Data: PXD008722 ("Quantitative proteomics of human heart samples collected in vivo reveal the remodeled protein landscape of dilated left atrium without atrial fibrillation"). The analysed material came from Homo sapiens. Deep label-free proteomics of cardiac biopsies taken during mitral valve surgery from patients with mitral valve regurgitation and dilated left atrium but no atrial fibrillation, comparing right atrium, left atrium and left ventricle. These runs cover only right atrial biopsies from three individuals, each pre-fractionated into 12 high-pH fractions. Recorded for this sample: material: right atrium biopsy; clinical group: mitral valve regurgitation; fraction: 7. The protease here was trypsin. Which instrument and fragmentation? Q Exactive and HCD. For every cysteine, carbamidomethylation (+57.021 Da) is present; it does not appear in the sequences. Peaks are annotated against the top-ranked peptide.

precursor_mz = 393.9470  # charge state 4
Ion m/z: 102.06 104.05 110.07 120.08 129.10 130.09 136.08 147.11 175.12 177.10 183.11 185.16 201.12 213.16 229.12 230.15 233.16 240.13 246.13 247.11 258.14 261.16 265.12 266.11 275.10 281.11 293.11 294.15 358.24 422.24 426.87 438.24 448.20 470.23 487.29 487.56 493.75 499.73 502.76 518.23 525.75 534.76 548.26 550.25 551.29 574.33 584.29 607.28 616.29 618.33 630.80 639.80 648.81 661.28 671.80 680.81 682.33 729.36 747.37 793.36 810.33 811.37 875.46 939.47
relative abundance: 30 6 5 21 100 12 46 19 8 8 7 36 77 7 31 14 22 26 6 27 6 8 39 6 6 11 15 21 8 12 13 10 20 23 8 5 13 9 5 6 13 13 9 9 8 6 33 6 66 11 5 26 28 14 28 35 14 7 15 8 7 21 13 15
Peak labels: y1 +K (147.11) | y2 +M(ox) (294.15) | y3 +K (422.24) | y4 +E (551.29) | y5 +M (682.33) | y6 +E (811.37) | y7 +K (939.47) | y7²⁺ (470.23) | y8²⁺ +E (534.76) | y9²⁺ +Y (616.29) | y10²⁺ +E (680.81) | b2 +IV (213.16) | y1-H2O (129.10) | y1-NH3 (130.09) | y2-CH4SO (230.15) | y3-CH4SO (358.24) | y4-CH4SO (487.29) | y5-CH4SO (618.33) | y6-CH4SO (747.37) | y6-H2O (793.36) | y7-CH4SO (875.46) | y7-CH4SO²⁺ (438.24) | y8-CH4SO²⁺ (502.76) | y8-H2O²⁺ (525.75) | y9-CH4SO²⁺ (584.29) | y9-H2O²⁺ (607.28) | y10-CH4SO²⁺ (648.81) | y10-H2O²⁺ (671.80) | a2 (185.16) | internal EKEM (518.23) | internal EYEK (550.25) | E immonium (102.06) | M immonium (104.05) | Y immonium (136.08)
Call: IVEYEKEMEKM(ox)K, probability 0.99
PTMs: oxidation on M11; Mass error: +0.9 ppm; Share of listed intensity explained: 60%; Bonds covered: 10 of 11; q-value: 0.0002; Order taken from the database: I1-V2